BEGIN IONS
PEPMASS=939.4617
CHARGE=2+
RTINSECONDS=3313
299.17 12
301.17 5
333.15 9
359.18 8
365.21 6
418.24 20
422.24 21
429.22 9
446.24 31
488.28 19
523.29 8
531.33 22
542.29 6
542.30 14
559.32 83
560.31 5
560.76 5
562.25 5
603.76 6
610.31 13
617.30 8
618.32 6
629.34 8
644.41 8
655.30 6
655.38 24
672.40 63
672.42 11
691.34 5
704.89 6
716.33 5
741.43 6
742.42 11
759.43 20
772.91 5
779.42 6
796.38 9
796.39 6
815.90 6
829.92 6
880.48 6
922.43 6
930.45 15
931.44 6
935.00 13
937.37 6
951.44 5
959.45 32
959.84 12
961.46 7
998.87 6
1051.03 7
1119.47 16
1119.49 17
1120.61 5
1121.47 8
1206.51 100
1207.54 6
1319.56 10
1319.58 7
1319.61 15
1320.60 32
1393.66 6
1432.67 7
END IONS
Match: IANFLISC(+57.02)YDASTGAFK, very high, 99%
PTMs: carbamidomethylation on C8
Theoretical neutral mass: 1876.9029 Da
Error: +3.1 ppm
Intensity explained: 66%
Bonds covered: 11 of 16
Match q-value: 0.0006
Measured neutral mass: 1876.909 Da
Order not fixed by the main ion series: I1-N3, D10-A11, A15-K17
Assignments: 1206.51 -> y(11); 559.32 -> b(5); 672.40 -> b(6); 959.45 -> y(9); 446.24 -> b(4); 655.38 -> b(6)-NH3; 531.33 -> a(5); 422.24 -> y(4); 418.24 -> a(4); 759.43 -> b(7); 488.28 -> NFLI internal; 1119.47 -> y(10); 930.45 -> precursor-H2O 2+; 542.30 -> b(5)-NH3; 610.31 -> y(6); 299.17 -> b(3); 742.42 -> b(7)-NH3; 429.22 -> b(4)-NH3; 796.38 -> y(8); 523.29 -> y(5); 644.41 -> a(6); 1432.67 -> y(13); 1319.58 -> y(12); 741.43 -> b(7)-H2O; 365.21 -> y(3); 603.76 -> y(11) 2+

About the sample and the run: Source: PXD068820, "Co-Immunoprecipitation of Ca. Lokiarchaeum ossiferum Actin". The sample originates from Candidatus Lokiarchaeum ossiferum. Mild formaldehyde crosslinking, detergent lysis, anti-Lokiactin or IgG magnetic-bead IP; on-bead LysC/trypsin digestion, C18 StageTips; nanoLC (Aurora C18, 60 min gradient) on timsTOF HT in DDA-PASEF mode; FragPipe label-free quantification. Experimental condition: material: formaldehyde-crosslinked cell lysate; treatment: IgG beads (control); extract: immunoprecipitation, on-bead digest. The digest was prepared with trypsin. These spectra were measured on timsTOF HT.